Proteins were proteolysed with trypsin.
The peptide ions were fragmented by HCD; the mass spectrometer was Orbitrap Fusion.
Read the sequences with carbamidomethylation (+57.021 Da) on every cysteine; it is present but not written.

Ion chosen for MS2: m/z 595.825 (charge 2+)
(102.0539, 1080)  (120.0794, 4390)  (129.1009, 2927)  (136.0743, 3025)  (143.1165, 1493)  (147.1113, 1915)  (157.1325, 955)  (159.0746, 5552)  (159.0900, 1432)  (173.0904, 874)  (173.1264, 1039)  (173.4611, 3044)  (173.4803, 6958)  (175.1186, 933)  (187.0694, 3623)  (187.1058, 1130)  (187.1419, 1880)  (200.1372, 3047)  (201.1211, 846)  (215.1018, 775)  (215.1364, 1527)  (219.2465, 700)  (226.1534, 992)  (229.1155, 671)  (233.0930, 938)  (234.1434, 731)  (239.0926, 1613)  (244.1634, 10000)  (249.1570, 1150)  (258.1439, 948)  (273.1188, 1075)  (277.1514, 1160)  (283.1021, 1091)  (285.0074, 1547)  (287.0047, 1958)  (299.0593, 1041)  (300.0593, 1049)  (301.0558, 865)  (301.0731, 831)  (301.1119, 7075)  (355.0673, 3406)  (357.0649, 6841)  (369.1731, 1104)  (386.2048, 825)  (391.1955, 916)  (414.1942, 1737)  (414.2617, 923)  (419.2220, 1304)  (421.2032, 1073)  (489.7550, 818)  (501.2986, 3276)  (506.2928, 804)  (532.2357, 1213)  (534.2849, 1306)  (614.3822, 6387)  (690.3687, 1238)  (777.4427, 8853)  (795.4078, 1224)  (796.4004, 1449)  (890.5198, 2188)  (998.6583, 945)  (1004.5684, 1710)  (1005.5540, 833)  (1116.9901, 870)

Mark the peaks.
| m/z | ion |
|---|---|
| 147.11 | y1 |
| 244.16 | y2 |
| 501.30 | y5 |
| 614.38 | y6 |
| 777.44 | y7 |
| 890.52 | y8 |
| 1004.57 | y9 |
| 187.07 | b2 |
| 301.11 | b3 |
| 414.19 | b4 |
| 129.10 | y1-18 |
| 226.15 | y2-18 |
| 283.10 | b3-18 |
| 159.07 | a2 |
| 273.12 | a3 |
| 173.13 | internal IS-28 |
| 201.12 | internal IS |
| 249.16 | internal LY-28 |
| 258.14 | internal ISG |
| 277.15 | internal LY |
| 391.20 | internal NLY |
| 421.20 | internal YISG |
| 136.07 | imm. Y |

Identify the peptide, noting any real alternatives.
1. DANLYISGLPK | confident, 99%

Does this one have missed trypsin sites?
No missed sites.

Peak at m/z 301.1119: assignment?
m/z 301.1119 is due to b3, that is, the first 3 residues (DAN), charge 1+.